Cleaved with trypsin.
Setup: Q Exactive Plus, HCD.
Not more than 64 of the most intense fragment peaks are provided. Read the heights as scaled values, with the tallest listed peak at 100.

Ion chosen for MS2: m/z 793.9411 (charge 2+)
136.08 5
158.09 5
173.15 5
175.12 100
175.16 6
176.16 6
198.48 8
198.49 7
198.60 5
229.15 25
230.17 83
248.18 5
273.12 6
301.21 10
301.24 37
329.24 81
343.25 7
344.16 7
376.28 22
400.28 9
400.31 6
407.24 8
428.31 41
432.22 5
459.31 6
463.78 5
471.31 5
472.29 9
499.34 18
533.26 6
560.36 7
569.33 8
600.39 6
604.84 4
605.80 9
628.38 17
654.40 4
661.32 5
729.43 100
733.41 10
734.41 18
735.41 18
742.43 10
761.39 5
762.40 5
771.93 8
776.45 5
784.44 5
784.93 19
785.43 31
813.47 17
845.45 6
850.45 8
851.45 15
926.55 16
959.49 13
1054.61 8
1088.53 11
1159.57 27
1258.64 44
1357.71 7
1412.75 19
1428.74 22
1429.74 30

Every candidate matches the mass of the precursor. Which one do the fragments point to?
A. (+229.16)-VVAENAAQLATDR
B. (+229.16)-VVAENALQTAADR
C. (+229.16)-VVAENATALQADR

Candidate B.

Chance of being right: 99%
Fragment ions: 158.09: y1-NH3, 175.12: y1, 230.17: tag ion, 273.12: y2-NH3, 301.24: a1, 329.24: b1, 344.16: y3-NH3, 400.31: a2, 428.31: b2, 432.22: y4, 499.34: b3, 533.26: y5, 600.39: a4, 628.38: b4, 661.32: y6, 742.43: b5, 784.93: prec-H2O^2, 785.43: prec-NH3^2, 813.47: b6, 845.45: y8, 926.55: b7, 959.49: y9, 1054.61: b8, 1088.53: y10, 1159.57: y11, 1258.64: y12, 1412.75: b12